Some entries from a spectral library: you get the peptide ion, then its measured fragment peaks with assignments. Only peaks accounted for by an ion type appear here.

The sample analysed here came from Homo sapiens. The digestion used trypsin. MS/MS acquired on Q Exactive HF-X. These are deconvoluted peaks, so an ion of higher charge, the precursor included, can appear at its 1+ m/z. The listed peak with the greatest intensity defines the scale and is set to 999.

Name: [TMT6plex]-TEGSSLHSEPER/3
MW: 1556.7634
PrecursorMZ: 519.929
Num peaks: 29
102.055 19 Imm-E
110.072 999 Imm-H
112.087 30 Imm-R-NH3
158.093 53 y1-NH3
175.119 280 y1
199.109 19 internal EP-CO
225.099 41 internal HS
227.103 63 internal EP
230.171 108 tag ion
287.135 22 y2-NH3
304.162 24 y2
331.219 41 b1
384.189 169 y3-NH3
401.215 304 y3
460.262 60 b2
517.283 54 b3
530.258 73 y4
586.305 39 b4-H2O
599.281 21 y5-H2O
604.316 149 b4
617.291 470 y5
663.352 135 a5
673.337 144 b5-H2O
691.349 374 b5
736.339 72 y6-H2O
754.349 194 y6
776.436 100 a6
786.420 49 b6-H2O
804.432 145 b6
Conf.: firm

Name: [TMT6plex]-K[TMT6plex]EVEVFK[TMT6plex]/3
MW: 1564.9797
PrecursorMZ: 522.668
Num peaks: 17
120.081 103 Imm-F
230.171 999 tag ion
376.277 329 y1
559.435 86 a1
587.430 52 b1
622.415 97 y3
688.477 179 a2
716.472 275 b2
751.457 72 y4
787.546 105 a3
815.542 144 b3
850.530 45 y5
944.584 422 b4
979.569 42 y6
1015.657 105 a5
1043.652 121 b5
1565.991 616 p
Conf.: firm

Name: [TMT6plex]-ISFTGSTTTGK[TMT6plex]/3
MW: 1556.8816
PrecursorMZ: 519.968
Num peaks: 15
120.081 471 Imm-F
230.171 999 tag ion
315.260 121 a1
376.277 619 y1
430.288 426 b2
433.299 969 y2
534.346 447 y3
549.362 74 a3
577.356 328 b3
635.395 128 y4
660.394 262 b4-H2O
678.405 184 b4
735.427 119 b5
804.447 101 b6-H2O
822.460 116 b6
Conf.: firm